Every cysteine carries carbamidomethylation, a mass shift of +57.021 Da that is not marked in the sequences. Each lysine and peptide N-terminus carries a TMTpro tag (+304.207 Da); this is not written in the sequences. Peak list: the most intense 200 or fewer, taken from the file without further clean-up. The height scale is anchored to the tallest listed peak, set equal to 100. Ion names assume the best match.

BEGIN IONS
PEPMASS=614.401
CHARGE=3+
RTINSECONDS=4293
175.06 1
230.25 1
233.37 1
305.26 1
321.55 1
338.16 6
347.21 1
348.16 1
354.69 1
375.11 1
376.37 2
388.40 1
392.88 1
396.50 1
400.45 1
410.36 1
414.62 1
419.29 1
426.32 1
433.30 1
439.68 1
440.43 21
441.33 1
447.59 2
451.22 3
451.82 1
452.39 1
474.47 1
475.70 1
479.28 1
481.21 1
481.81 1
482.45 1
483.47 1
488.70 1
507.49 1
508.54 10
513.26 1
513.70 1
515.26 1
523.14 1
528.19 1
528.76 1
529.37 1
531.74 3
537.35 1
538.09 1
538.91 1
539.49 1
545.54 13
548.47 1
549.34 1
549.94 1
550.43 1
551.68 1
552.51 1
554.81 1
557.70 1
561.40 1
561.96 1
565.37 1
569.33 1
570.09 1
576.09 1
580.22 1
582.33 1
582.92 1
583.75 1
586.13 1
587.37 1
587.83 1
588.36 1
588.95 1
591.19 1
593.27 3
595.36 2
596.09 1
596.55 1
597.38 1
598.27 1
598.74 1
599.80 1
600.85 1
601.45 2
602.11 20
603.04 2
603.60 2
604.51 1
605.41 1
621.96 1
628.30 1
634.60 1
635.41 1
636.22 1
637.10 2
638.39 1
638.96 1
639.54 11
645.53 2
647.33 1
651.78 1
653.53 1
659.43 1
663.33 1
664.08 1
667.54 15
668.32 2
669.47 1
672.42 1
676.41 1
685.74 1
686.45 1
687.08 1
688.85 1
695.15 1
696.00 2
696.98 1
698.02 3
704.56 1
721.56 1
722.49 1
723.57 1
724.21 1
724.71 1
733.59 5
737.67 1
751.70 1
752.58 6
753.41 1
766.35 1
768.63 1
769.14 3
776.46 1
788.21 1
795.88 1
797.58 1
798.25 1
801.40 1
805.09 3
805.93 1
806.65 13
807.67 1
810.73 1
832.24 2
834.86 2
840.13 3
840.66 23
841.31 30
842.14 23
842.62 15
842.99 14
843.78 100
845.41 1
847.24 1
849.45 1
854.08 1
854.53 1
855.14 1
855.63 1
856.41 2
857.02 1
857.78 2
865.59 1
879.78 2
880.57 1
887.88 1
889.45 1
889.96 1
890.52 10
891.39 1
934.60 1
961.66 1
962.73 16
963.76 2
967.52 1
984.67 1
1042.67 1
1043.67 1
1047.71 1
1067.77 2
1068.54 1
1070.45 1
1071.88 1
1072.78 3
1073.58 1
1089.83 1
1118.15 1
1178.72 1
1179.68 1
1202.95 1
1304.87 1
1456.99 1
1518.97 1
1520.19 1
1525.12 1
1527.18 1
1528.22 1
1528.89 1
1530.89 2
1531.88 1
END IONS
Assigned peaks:
| m/z | ion |
|---|---|
| 376.37 | b1 |
| 440.43 | b3^2 |
| 508.54 | y2 |
| 545.54 | b5^2 |
| 602.11 | b6^2 |
| 639.54 | y3 |
| 667.54 | b7^2 |
| 696.00 | b8^2 |
| 698.02 | y7^2 |
| 733.59 | y8^2 |
| 752.58 | y4 |
| 753.41 | y4+i |
| 879.78 | b3 |
| 962.73 | y6 |
| 963.76 | y6+i |
| 1072.78 | b5-NH3 |
Candidate: AAKPLLMGK
Estimated confidence: 99%
Modifications: only the fixed ones
Molecular formula: C66[13C]21H152N14[15N]6O19S
Calculated mass: 1840.1790 Da
Bond coverage: 7 of 8
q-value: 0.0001
Protein: Retinal-specific phospholipid-transporting ATPase ABCA4 (Abca4, O35600)
Species: Mus musculus
Neutral mass: 1840.181 Da
Order taken from the database: P4-L5

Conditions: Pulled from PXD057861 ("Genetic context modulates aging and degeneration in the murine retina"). organism=Mus musculus. Conditions of this sample: material: retina; mixed conditions: nine mouse strains at 4, 12 and 18 months, both sexes, plus pooled carrier channel. Protein digestion was performed with trypsin. Fragmentation by CID; spectra measured on Orbitrap Eclipse. Expect fragment mass errors of up to 0.5 m/z.